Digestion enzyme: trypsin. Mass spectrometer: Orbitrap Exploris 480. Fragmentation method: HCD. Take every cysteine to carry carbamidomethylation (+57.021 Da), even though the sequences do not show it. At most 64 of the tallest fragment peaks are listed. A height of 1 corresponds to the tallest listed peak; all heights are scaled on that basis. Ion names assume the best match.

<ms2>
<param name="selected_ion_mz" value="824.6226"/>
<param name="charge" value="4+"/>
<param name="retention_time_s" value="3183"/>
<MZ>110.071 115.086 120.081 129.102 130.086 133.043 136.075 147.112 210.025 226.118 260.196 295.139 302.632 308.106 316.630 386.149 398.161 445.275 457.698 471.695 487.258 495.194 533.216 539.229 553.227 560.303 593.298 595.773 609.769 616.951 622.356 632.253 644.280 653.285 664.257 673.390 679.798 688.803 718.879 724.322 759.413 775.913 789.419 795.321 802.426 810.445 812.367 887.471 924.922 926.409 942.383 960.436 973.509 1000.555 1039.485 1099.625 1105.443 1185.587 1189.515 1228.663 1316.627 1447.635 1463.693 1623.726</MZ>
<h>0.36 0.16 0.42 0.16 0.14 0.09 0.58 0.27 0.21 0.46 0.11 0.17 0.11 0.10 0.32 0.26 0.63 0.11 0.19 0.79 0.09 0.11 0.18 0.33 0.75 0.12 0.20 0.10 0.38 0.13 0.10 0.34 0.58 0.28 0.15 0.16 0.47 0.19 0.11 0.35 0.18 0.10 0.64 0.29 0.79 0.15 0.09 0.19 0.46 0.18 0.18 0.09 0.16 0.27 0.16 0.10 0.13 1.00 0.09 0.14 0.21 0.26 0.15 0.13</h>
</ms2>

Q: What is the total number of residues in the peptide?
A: Number of residues: 27.

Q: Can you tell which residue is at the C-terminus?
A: Residue: lysine (K).

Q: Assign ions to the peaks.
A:
  1185.59 y10
  471.70 b7^2
  553.23 b8^2
  398.16 b6^2
  136.08 imm Y
  644.28 b10-H2O^2
  679.80 b11-H2O^2
  924.92 y15^2
  226.12 internal PQ
  120.08 imm F
  609.77 b9^2
  110.07 imm H
  724.32 b12^2
  632.25 b5
  316.63 b5^2
  795.32 b6
  653.29 b10^2
  147.11 y1
  386.15 internal PQC
  1447.64 b12
  1316.63 y11
  593.30 y10^2
  688.80 b11^2
  942.38 b7
  533.22 internal PQCF
  973.51 y8
  129.10 y1-H2O
  673.39 y6
  1463.69 y12
  810.45 y7
  664.26 internal PQCFM
  130.09 y1-NH3
  1105.44 b8
  1623.73 y13
  616.95 y15^3
  560.30 y5
  260.20 y2
  445.28 y4
  495.19 b4
  308.11 internal CF
  487.26 y8^2
  812.37 y13^2
  960.44 y16^2
  133.04 imm C(cam)

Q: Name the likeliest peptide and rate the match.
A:
1) HQNDHYFYLSAAPQCFMPDYHLDNAIK - 99%

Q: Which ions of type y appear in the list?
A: y1, y2, y4, y5, y6, y7, y8, y10, y11, y12, y13, y15 and y16.

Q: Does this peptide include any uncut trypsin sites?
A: Zero.